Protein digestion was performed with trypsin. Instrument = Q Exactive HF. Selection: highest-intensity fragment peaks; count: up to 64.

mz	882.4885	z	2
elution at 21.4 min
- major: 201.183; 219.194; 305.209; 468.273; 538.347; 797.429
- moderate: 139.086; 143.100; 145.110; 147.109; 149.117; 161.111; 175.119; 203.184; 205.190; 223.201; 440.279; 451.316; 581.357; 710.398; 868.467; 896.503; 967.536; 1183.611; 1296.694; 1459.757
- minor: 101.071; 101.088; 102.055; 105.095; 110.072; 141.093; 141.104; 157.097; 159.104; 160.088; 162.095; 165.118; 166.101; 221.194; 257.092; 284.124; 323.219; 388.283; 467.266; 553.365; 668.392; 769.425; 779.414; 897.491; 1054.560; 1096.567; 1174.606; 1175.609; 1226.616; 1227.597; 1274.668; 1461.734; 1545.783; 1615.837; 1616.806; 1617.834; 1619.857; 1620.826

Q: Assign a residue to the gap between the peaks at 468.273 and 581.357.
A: Gap 113.084: leucine or isoleucine (L/I), residue mass 113.084.

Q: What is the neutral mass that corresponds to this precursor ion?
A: Using (m/z − 1.00728) × 2, the mass is 1762.962 Da.

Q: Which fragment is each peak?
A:
y1: 451.32
y2: 538.35
y4: 710.40
y6: 868.47
y8: 1096.57
y9: 1183.61
y10: 1296.69
b1: 468.27
b2: 581.36
b3: 668.39
b4: 797.43
b5: 896.50
b6: 967.54
b7: 1054.56
b9: 1226.62
b4-H2O: 779.41
a1: 440.28
a2: 553.37
E immonium: 102.06
cleaved tag: 305.21

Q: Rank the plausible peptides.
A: [iTRAQ8plex]-YLSEVASGDSK[iTRAQ8plex], 0.99

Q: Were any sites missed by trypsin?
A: No.